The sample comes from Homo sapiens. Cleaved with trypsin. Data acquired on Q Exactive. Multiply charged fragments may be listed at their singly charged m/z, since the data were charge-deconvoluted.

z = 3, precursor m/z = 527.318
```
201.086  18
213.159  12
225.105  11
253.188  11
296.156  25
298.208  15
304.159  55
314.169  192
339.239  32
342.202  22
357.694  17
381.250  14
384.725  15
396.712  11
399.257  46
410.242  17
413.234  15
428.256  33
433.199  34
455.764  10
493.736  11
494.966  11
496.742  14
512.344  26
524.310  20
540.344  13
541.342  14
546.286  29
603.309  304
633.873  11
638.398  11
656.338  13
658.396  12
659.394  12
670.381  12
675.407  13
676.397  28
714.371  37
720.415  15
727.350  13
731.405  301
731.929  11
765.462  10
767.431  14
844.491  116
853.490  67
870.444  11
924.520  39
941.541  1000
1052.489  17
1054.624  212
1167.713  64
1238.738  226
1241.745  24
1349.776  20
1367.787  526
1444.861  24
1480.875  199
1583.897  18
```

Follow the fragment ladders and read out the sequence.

Precursor m/z 527.318, charge 3+, neutral mass 1578.932 Da.

In the y series, reading runs from the C-terminus and begins at water plus a proton (19.018):
y2 304.159: +285.141 = maybe E + R, or V + W; order not shown
y3 433.199: +129.040 = E
y4 546.286: +113.087 = L/I
y5 603.309: +57.023 = G
y6 731.405: +128.096 = K
y7 844.491: +113.086 = L/I
y8 941.541: +97.050 = P
y9 1054.624: +113.083 = L/I
y10 1167.713: +113.089 = L/I
y11 1238.738: +71.025 = A
y12 1367.787: +129.049 = E
y13 1480.875: +113.088 = L/I
From the last y ion up to MH+: 99.06 = V

Beginning at a proton (1.007), read the b ions from the N-terminus:
b2 213.159: +212.152 = maybe L/I + V; order not shown
b3 342.202: +129.043 = E
b4 413.234: +71.032 = A

From these steps alone: VLEALLPLKGLE{285.141}. Mass does not tell L from I, so L stands for either.

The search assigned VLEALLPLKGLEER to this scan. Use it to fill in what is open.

The gap of 285.141 is ER, calculated 285.144.
The whole peptide comes to 1578.934 Da, against 1578.932 measured.

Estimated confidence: 99%
Marked peaks: 941.541 is y8; 1367.787 is y12; 603.309 is y5; 731.405 is y6; 1238.738 is y11; 1054.624 is y9; 1480.875 is y13; 314.169 is int(LEA); 844.491 is y7; 1167.713 is y10; 304.159 is y2; 924.520 is y8-17; 714.371 is y6-17; 433.199 is y3; 339.239 is int(PLK); 546.286 is y4; 342.202 is b3; 1349.776 is y12-18; 201.086 is int(EA); 357.694 is y6-17^2; 413.234 is b4; 213.159 is b2; 731.929 is y13-18^2